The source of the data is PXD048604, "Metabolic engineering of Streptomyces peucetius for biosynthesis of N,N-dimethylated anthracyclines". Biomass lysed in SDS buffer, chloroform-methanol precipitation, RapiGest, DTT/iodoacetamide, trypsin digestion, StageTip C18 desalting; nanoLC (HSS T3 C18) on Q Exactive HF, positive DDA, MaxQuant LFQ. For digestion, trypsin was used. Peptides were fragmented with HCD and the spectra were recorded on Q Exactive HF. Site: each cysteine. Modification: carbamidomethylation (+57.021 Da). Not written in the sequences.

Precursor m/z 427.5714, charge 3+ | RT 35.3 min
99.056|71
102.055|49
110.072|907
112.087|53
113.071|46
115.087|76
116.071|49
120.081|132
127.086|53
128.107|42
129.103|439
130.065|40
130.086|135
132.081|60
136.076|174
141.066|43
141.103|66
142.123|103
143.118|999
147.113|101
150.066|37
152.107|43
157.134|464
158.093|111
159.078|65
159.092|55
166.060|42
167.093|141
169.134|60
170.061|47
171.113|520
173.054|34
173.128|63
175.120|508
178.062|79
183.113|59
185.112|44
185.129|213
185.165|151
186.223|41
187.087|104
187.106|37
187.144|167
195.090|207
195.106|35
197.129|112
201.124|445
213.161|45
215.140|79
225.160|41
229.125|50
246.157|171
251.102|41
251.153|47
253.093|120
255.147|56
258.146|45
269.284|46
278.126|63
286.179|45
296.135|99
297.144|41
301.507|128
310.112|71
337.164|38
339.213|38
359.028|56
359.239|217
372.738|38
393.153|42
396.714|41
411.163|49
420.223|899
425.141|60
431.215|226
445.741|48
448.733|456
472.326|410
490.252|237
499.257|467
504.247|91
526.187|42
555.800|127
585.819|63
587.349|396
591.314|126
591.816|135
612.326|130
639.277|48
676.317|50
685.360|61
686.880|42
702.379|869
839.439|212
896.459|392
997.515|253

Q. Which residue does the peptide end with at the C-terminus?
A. Arginine, written R.

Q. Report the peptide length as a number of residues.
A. 12 residues long.

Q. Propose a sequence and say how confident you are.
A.
1) VALTGHDDILAR, 99%

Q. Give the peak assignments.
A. 110.072 (immonium H); 112.087 (immonium R-NH3); 141.066 (int. TG-H2O); 143.118 (a2); 157.134 (int. AL-CO); 158.093 (y1-NH3); 159.078 (int. TG); 171.113 (b2); 175.120 (y1); 185.129 (int. AL); 187.144 (int. LT-CO); 197.129 (int. LT-H2O); 215.140 (int. LT); 246.157 (y2); 253.093 (int. HD); 278.126 (int. TGH-H2O); 296.135 (int. TGH); 310.112 (int. GHD); 359.239 (y3); 411.163 (int. TGHD); 420.223 (y7^2); 425.141 (int. GHDD); 448.733 (y8^2); 472.326 (y4); 490.252 (y9-H2O^2); 499.257 (y9^2); 555.800 (y10^2); 587.349 (y5); 591.314 (y11^2); 591.816 (y11^2 13C); 702.379 (y6); 839.439 (y7); 896.459 (y8); 997.515 (y9)

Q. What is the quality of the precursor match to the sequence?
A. The error is +3.1 ppm, given a calculated m/z of 427.5701.

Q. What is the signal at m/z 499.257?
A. mz=499.257; ion=y9^2; description=the last 9 residues (TGHDDILAR), charge 2+

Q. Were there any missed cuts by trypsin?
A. There are none.

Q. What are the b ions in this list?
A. b2.